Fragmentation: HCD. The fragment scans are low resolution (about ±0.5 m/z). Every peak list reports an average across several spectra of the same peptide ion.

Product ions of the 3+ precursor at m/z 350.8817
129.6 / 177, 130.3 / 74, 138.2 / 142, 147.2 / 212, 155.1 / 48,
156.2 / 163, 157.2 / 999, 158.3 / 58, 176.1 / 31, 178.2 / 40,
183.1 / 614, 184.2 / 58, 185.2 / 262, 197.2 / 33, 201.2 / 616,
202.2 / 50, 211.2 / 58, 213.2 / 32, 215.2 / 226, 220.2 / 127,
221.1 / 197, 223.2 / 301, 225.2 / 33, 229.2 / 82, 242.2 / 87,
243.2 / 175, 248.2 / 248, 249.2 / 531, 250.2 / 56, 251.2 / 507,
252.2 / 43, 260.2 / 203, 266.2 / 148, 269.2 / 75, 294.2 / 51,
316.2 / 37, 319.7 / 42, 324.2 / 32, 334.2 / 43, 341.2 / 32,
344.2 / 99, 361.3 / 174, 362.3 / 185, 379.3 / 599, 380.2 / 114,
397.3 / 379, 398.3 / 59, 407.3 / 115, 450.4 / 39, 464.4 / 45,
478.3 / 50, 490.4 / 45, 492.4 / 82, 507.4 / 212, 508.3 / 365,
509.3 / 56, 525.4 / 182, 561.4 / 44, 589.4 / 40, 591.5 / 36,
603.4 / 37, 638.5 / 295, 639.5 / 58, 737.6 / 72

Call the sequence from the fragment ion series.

The precursor appears at m/z 350.8817 with charge 3+; its neutral mass is 1049.623 Da.

Stepping through the y ions from the C-terminus, beginning from water plus a proton (19.018):
y1 147.2: +128.2 = K/Q
y2 260.2: +113.0 = L/I
y3 397.3: +137.1 = H
y4 525.4: +128.1 = K/Q
y5 638.5: +113.1 = L/I
y6 737.6: +99.1 = V
Difference between MH+ and the last y ion: 313.0 = a gap, not read here

Together the steps give [313.0]VL(K/Q)HL(K/Q), with each open stretch written as its mass. L stands for leucine or isoleucine, which have the same mass.

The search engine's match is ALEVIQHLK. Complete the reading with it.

313.0: ALE, 313.164 by calculation
The peptide's calculated mass is 1049.623 Da.

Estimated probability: 99%
Explained peaks: y1 (147.2), a2 (157.2), b2 (185.2), y2-18 (242.2), y2 (260.2), y5^2 (319.7), y3-18 (379.3), y3-18 13C (380.2), y3 (397.3), y3 13C (398.3), y8^2 (490.4), b5-18 or y4-17 (508.3), y4 (525.4), y5 (638.5), y5 13C (639.5), y6 (737.6)